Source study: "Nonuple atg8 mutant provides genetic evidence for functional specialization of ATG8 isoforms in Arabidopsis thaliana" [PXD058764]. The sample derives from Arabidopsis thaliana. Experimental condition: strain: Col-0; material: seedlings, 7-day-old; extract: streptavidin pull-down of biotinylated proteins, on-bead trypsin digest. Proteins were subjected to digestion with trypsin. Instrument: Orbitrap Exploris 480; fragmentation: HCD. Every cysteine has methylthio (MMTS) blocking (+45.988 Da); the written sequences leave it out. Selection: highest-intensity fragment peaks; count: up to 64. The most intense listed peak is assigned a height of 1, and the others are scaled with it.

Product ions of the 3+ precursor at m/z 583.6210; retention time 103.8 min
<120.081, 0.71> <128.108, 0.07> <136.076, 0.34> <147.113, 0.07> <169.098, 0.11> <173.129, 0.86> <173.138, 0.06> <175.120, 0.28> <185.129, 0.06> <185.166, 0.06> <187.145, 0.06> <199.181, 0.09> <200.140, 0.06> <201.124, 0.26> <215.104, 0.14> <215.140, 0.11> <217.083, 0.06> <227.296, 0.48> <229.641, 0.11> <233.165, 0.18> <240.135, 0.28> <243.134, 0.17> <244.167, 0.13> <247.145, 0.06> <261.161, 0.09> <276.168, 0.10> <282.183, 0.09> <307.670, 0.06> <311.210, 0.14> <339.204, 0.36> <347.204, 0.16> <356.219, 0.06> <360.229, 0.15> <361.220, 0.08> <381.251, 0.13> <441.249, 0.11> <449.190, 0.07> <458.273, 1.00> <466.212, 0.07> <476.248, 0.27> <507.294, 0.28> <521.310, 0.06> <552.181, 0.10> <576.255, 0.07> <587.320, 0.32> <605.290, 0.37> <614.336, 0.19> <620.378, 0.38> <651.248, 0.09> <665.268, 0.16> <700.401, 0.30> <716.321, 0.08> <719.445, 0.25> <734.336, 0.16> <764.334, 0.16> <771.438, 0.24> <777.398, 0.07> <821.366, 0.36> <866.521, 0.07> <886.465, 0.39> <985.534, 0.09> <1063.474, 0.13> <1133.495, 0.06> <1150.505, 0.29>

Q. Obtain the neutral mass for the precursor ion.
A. The calculation (m/z − 1.00728) × 3 returns 1747.841 Da.

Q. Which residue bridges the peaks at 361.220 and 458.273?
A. The separation is 97.053, consistent with proline (P) at residue mass 97.053.

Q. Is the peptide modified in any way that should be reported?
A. No.

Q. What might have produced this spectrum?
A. LSDSCLVVDALEPSVR (confidence 99%)

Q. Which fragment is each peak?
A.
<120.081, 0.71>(?) <128.108, 0.07>(?) <136.076, 0.34>(?) <147.113, 0.07>(?) <169.098, 0.11>(?) <173.129, 0.86>(a2) <173.138, 0.06>(?) <175.120, 0.28>(y1) <185.129, 0.06>(?) <185.166, 0.06>(?) <187.145, 0.06>(?) <199.181, 0.09>(?) <200.140, 0.06>(?) <201.124, 0.26>(b2) <215.104, 0.14>(?) <215.140, 0.11>(?) <217.083, 0.06>(?) <227.296, 0.48>(?) <229.641, 0.11>(y4 2+) <233.165, 0.18>(?) <240.135, 0.28>(?) <243.134, 0.17>(?) <244.167, 0.13>(?) <247.145, 0.06>(?) <261.161, 0.09>(?) <276.168, 0.10>(?) <282.183, 0.09>(?) <307.670, 0.06>(?) <311.210, 0.14>(?) <339.204, 0.36>(?) <347.204, 0.16>(?) <356.219, 0.06>(?) <360.229, 0.15>(?) <361.220, 0.08>(y3) <381.251, 0.13>(?) <441.249, 0.11>(y4-NH3) <449.190, 0.07>(SCLV internal) <458.273, 1.00>(y4) <466.212, 0.07>(?) <476.248, 0.27>(?) <507.294, 0.28>(?) <521.310, 0.06>(?) <552.181, 0.10>(b5) <576.255, 0.07>(?) <587.320, 0.32>(y5) <605.290, 0.37>(?) <614.336, 0.19>(?) <620.378, 0.38>(?) <651.248, 0.09>(?) <665.268, 0.16>(b6) <700.401, 0.30>(y6) <716.321, 0.08>(?) <719.445, 0.25>(?) <734.336, 0.16>(?) <764.334, 0.16>(b7) <771.438, 0.24>(y7) <777.398, 0.07>(?) <821.366, 0.36>(?) <866.521, 0.07>(?) <886.465, 0.39>(y8) <985.534, 0.09>(y9) <1063.474, 0.13>(?) <1133.495, 0.06>(?) <1150.505, 0.29>(?)

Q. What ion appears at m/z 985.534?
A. The peak at m/z 985.534 is assigned to y9, which represents the last 9 residues (VDALEPSVR), charge 1+.